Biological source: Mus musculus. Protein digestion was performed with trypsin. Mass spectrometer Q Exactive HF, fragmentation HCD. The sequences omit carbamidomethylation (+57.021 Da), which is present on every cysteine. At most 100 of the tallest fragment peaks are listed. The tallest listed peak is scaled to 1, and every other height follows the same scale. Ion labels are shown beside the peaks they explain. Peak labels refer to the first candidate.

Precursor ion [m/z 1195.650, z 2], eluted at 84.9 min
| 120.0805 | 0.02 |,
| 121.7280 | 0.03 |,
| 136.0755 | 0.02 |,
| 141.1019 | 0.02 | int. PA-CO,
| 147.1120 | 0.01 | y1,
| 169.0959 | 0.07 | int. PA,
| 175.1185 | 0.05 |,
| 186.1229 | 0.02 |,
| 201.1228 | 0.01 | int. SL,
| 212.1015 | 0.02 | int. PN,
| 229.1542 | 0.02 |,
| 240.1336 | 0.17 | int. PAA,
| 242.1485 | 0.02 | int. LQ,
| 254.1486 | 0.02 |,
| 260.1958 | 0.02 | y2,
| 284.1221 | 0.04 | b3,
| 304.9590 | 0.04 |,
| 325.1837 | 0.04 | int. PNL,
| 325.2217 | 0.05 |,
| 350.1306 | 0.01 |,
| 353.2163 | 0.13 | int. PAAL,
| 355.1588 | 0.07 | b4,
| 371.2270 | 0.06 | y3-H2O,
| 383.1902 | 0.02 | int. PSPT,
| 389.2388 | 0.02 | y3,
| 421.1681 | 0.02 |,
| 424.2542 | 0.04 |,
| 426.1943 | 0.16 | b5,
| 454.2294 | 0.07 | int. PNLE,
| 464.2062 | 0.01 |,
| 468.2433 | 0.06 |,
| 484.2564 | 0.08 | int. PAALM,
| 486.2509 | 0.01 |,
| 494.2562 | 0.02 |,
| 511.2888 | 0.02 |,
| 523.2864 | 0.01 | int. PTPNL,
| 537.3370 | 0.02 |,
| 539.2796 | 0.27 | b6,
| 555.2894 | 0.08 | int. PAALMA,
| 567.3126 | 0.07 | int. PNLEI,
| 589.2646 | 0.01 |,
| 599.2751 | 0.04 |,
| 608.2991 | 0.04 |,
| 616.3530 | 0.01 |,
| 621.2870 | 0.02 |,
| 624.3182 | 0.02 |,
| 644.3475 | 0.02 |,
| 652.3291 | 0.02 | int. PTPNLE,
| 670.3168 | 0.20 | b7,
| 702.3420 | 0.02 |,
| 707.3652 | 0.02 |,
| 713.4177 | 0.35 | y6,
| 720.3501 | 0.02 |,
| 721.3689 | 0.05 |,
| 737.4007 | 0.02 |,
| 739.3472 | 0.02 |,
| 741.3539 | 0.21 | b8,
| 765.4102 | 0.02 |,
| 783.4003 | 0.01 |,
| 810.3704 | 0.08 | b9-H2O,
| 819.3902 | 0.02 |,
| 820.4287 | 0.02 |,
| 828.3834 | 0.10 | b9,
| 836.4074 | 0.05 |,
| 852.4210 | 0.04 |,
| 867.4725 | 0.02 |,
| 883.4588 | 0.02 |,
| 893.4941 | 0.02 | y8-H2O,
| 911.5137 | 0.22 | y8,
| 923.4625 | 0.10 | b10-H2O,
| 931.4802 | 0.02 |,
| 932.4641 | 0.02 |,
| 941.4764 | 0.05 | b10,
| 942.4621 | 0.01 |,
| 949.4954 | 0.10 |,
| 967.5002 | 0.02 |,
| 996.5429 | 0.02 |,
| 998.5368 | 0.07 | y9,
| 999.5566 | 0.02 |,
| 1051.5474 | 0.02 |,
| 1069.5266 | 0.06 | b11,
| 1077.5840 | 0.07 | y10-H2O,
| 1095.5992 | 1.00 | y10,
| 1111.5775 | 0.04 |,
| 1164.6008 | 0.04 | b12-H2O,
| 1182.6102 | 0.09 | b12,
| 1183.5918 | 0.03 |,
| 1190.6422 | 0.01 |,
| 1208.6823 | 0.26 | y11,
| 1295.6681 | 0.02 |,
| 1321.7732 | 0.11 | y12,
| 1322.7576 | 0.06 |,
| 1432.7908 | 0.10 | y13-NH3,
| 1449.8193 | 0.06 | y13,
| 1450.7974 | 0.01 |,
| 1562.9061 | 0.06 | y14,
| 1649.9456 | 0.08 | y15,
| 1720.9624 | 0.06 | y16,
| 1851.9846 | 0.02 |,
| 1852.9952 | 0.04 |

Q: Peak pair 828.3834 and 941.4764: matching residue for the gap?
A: Here the gap is 113.0930, a match for leucine or isoleucine (L/I) with its residue mass of 113.0841.

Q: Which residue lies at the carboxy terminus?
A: K (lysine).

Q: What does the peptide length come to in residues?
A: It has 23 residues.

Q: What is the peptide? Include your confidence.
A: ADPAALMASLQLLPSPTPNLEIK
Match confidence: firm

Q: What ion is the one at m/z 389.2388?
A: The peak at m/z 389.2388 belongs to y3, i.e. the last 3 residues (EIK), charge 1+.

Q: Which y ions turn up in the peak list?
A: y1, y2, y3, y6, y8, y9, y10, y11, y12, y13, y14, y15 and y16.

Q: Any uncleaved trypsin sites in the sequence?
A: No site was missed.

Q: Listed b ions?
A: b3, b4, b5, b6, b7, b8, b9, b10, b11 and b12.